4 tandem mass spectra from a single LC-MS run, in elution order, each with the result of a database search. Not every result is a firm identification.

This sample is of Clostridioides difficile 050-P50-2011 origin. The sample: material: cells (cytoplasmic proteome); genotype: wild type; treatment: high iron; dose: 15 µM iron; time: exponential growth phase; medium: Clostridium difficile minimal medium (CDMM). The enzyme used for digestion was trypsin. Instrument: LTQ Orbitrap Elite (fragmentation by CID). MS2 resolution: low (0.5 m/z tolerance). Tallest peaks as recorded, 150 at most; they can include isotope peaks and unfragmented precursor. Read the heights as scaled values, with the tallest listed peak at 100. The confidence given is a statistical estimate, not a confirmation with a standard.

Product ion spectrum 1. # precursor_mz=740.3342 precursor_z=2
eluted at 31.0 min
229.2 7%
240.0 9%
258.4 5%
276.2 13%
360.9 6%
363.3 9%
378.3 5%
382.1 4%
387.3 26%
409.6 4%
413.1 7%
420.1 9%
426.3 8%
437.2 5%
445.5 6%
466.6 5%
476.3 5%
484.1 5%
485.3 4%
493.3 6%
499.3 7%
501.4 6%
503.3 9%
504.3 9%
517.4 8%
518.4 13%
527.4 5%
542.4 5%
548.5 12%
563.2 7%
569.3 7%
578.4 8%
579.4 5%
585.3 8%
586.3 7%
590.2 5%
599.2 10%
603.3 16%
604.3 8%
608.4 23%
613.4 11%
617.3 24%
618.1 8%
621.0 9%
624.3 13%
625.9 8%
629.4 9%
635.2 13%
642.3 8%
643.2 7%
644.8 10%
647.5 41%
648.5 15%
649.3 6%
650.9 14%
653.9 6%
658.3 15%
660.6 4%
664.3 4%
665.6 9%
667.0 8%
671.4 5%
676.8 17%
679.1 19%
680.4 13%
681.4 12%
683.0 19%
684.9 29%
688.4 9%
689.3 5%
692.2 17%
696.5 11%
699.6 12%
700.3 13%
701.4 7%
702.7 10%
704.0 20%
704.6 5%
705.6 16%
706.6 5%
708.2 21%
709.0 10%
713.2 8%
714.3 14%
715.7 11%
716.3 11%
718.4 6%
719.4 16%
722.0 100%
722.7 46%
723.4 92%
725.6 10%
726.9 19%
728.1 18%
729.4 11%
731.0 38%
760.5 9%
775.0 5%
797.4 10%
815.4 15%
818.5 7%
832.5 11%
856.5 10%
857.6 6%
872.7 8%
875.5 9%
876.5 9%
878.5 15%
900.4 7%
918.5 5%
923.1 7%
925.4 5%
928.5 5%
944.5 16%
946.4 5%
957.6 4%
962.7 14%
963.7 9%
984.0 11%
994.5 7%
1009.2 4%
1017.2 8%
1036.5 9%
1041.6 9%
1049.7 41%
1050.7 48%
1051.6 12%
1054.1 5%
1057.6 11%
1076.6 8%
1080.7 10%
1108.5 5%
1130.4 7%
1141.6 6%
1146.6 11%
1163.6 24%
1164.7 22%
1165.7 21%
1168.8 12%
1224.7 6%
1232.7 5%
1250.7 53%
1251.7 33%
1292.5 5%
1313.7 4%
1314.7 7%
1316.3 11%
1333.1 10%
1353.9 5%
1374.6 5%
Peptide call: NNSNSSDIELEEK as its M+1 isotope
P(correct): 99%
Chemical formula: C58H95N17O28
Monoisotopic mass: 1477.6532 Da
Bonds covered: 10 of 12
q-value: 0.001
Stretches of unproven order: L10-E11, E12-K13
Ion assignments:
* 1250.7 = y_11
* 647.5 = y_5
* 1049.7 = y_9
* 731.0 = p-H2O^2
* 1251.7 = y_11 M+1
* 387.3 = y_3-H2O
* 1163.6 = y_10
* 1164.7 = y_10 M+1
* 683.0 = y_12^2
* 944.5 = b_9-NH3 or y_8-H2O
* 719.4 = b_7
* 815.4 = b_8-NH3
* 648.5 = y_5 M+1
* 962.7 = y_8
* 276.2 = y_2
* 518.4 = y_4
* 832.5 = b_8
* 1057.6 = b_10-NH3
* 963.7 = y_8 M+1
* 875.5 = y_7
* 760.5 = y_6
* 517.4 = b_5
* 499.3 = b_5-H2O
* 229.2 = b_2
* 1314.7 = b_12-H2O
* 501.4 = y_4-NH3
* 1232.7 = y_11-H2O

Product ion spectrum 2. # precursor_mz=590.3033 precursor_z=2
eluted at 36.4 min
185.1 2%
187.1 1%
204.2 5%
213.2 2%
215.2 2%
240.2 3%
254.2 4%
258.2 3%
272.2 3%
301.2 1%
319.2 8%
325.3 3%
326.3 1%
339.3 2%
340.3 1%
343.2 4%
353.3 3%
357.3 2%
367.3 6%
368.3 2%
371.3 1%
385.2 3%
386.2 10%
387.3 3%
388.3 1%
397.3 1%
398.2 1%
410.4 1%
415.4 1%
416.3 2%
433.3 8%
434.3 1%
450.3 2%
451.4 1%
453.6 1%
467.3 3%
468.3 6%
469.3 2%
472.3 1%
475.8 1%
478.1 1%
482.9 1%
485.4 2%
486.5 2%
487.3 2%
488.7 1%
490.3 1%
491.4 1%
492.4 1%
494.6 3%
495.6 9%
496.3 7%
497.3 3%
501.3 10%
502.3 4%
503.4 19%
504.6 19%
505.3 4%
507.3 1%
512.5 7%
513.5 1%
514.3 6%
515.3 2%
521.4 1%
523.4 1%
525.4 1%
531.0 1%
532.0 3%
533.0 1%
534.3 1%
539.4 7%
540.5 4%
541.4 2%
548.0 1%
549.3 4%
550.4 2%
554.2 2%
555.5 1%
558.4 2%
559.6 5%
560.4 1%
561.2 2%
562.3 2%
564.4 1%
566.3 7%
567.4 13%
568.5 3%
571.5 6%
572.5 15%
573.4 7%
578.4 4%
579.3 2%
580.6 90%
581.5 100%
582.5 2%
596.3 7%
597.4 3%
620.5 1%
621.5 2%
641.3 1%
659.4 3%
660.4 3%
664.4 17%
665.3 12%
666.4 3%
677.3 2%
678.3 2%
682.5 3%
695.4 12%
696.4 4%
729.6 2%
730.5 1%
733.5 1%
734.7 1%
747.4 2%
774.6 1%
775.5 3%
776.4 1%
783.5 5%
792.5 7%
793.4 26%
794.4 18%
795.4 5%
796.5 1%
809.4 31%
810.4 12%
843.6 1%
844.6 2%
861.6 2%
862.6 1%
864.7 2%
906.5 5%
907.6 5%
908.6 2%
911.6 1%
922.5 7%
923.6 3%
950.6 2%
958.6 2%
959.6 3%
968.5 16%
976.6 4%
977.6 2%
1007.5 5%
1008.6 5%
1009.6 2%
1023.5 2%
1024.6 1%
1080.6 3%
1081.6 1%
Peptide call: VGTLNVYNN[Deamidated]GK
P(correct): 99%
Chemical formula: C51H82N14O18
Monoisotopic mass: 1178.5932 Da
Bonds covered: 9 of 10
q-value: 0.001
Stretches of unproven order: G10-K11
Ion assignments:
* 581.5 = p-H2O^2
* 809.4 = y_7
* 503.4 = y_9-H2O^2
* 567.4 = b_6-NH3
* 810.4 = y_7 M+1
* 695.4 = y_6
* 319.2 = y_3
* 433.3 = y_4
* 596.3 = y_5
* 566.3 = b_6-H2O
* 922.5 = y_8
* 468.3 = b_5-NH3
* 204.2 = y_2
* 976.6 = b_9
* 696.4 = y_6 M+1
* 343.2 = a_4
* 353.3 = b_4-H2O
* 923.6 = y_8 M+1
* 568.5 = b_6-NH3 M+1
* 597.4 = y_5 M+1
* 258.2 = b_3
* 1080.6 = y_10
* 467.3 = b_5-H2O
* 240.2 = b_3-H2O
* 861.6 = b_8
* 1023.5 = y_9
* 469.3 = b_5-NH3 M+1
* 977.6 = b_9 M+1
* 1081.6 = y_10 M+1
* 1024.6 = y_9 M+1
* 434.3 = y_4 M+1
* 862.6 = b_8 M+1

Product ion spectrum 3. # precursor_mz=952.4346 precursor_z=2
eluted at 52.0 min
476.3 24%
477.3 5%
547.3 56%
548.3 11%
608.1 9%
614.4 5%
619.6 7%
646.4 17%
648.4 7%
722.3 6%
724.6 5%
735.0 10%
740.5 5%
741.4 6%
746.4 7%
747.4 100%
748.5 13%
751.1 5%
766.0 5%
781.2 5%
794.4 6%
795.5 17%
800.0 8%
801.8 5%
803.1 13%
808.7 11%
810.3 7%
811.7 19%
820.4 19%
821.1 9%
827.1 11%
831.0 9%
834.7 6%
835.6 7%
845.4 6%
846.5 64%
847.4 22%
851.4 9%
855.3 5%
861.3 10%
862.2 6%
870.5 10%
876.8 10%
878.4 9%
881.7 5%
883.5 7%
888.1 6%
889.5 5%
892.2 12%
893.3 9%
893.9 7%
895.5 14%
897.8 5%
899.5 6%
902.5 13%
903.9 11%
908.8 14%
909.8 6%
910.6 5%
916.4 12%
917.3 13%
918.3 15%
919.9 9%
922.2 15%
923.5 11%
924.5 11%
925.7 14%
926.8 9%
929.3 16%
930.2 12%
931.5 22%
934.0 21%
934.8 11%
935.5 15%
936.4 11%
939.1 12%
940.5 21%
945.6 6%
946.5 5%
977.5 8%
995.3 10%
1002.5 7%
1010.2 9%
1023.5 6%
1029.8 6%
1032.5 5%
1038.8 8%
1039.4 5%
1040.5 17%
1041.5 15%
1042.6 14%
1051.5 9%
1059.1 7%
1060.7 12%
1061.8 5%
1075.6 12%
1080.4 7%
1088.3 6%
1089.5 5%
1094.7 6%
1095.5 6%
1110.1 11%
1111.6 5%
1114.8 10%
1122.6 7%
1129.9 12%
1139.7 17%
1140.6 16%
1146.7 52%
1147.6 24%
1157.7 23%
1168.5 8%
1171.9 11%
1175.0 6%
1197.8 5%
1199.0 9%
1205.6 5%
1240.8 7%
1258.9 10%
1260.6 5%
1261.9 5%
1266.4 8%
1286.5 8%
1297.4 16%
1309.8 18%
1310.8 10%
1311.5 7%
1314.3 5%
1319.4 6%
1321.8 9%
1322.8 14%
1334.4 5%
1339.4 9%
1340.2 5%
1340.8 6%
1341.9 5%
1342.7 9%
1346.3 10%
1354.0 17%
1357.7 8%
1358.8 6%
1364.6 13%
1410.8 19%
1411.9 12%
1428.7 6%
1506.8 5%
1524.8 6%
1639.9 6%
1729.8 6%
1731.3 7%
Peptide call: TYNN[Deamidated]TYSNVVTVAGEDR
P(correct): 50%
Could also be: TYN[Deamidated]NTYSNVVTVAGEDR (30%); TYNNTYSN[Deamidated]VVTVAGEDR (15%)
Localization is not certain.
Ion assignments for the leading candidate:
* 747.4 = y_7
* 846.5 = y_8
* 547.3 = y_5
* 1146.7 = y_11
* 476.3 = y_4 or b_4-H2O
* 1147.6 = y_11 M+1
* 1157.7 = b_10
* 847.4 = y_8 M+1
* 1410.8 = y_13 or b_13-H2O
* 1309.8 = y_12
* 1139.7 = b_10-H2O
* 646.4 = y_6
* 1040.5 = b_9-H2O
* 1140.6 = b_10-H2O M+1
* 748.5 = y_7 M+1
* 548.3 = y_5 M+1
* 1310.8 = y_12 M+1
* 1357.7 = b_12
* 945.6 = y_9
* 1358.8 = b_12 M+1
* 1340.8 = b_12-NH3
* 1428.7 = b_13
* 1639.9 = y_15
* 1729.8 = b_16
* 741.4 = b_6-NH3
* 845.4 = b_7
* 740.5 = b_6-H2O
* 1341.9 = b_12-NH3 M+1
* 946.5 = y_9 M+1

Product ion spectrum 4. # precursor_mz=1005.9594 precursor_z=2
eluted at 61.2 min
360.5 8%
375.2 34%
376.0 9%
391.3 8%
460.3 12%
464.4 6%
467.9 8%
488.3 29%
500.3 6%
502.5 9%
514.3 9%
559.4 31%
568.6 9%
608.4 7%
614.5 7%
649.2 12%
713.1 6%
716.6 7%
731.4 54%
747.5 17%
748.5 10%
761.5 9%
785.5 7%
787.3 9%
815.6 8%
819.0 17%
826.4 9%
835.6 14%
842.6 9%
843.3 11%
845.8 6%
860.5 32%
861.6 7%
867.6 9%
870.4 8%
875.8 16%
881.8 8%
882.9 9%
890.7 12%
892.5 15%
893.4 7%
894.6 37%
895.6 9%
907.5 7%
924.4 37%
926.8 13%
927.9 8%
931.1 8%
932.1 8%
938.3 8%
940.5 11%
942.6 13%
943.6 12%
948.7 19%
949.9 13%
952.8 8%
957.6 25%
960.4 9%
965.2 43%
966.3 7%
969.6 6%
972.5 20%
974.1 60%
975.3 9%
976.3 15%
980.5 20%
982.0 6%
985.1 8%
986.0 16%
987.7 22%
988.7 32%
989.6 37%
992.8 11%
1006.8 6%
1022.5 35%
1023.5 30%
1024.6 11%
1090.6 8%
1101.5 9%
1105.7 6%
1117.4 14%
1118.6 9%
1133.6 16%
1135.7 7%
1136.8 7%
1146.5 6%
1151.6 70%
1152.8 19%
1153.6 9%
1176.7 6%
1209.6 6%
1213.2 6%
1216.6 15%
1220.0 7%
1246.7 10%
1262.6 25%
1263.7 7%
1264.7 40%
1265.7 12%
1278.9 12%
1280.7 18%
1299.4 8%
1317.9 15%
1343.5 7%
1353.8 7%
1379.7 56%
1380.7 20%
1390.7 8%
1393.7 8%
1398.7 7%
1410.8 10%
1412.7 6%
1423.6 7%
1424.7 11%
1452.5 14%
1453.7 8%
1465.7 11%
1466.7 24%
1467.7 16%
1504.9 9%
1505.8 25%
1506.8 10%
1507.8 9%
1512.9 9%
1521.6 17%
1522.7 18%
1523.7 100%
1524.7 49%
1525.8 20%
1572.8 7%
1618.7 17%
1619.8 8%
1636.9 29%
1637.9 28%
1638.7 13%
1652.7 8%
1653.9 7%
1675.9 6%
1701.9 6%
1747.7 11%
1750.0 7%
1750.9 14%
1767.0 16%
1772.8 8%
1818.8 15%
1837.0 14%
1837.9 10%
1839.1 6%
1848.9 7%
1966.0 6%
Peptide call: NM[Oxidation]LLGSDLEQM[Dioxidation]GDAELAR
P(correct): 90%
Chemical formula: C80H135N23O33S2
Monoisotopic mass: 2009.9034 Da
Bonds covered: 13 of 17
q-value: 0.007
Stretches of unproven order: N1-M2, G12-D13, A14-E15, L16-A17
Ion assignments:
* 1523.7 = y_14
* 1151.6 = y_10
* 1379.7 = y_12
* 731.4 = y_7
* 1524.7 = y_14 M+1
* 1264.7 = y_11
* 894.6 = y_8
* 989.6 = b_9
* 1022.5 = y_9
* 375.2 = b_3
* 860.5 = b_8
* 559.4 = y_5
* 488.3 = b_4 or y_4
* 1636.9 = y_15
* 1637.9 = y_15 M+1
* 1262.6 = b_11-H2O
* 1505.8 = y_14-H2O or b_14-H2O
* 1466.7 = y_13
* 972.5 = b_9-NH3
* 1380.7 = y_12 M+1
* 1152.8 = y_10 M+1
* 1280.7 = b_11
* 819.0 = y_15^2
* 747.5 = b_7
* 1467.7 = y_13 M+1
* 1133.6 = y_10-H2O
* 875.8 = y_16^2
* 1818.8 = b_17-H2O
* 1837.0 = b_17
* 1452.5 = b_13
* 1265.7 = y_11 M+1
* 460.3 = a_4
* 1747.7 = b_16-H2O
* 1837.9 = b_17 M+1
* 1246.7 = y_11-H2O
* 748.5 = b_7 M+1
* 842.6 = b_8-H2O
* 895.6 = y_8 M+1
* 1453.7 = b_13 M+1
* 1652.7 = b_15
* 1653.9 = b_15 M+1
* 1750.0 = y_16
* 614.5 = b_6-H2O
* 861.6 = b_8 M+1